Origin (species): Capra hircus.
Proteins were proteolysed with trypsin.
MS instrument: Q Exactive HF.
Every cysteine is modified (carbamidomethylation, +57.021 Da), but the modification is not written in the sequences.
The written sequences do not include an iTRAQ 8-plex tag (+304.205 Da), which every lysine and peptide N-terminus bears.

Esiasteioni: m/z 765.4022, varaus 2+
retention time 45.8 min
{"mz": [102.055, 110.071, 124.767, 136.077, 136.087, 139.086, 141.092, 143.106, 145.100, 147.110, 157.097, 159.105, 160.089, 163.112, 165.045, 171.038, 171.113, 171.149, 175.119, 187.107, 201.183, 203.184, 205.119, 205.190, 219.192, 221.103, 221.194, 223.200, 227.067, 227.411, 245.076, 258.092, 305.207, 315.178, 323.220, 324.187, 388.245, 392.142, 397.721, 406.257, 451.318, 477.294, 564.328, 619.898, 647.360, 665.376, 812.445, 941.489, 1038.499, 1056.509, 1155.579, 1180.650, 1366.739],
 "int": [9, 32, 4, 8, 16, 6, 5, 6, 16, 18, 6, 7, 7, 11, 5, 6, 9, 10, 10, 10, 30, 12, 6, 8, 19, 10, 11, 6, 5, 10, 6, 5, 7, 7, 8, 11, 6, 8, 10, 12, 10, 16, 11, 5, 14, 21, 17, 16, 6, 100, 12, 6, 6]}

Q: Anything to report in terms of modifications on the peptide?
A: The answer is no.

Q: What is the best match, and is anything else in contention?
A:
1. TASTFEDVAVVS, probability 99%

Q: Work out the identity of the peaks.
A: immonium E 102.055, y2-H2O 187.107, y2 205.119, internal FED 392.142, b1 406.257, b2 477.294, b3 564.328, b4-H2O 647.360, b4 665.376, b5 812.445, b6 941.489, b7-H2O 1038.499, b7 1056.509, b8 1155.579

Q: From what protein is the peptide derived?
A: Cortactin (A0A8C2SED4), residues 320 to 331; number of other genes with the same peptide: 10.

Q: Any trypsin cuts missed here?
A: Missed sites: 0.

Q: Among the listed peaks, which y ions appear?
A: y2.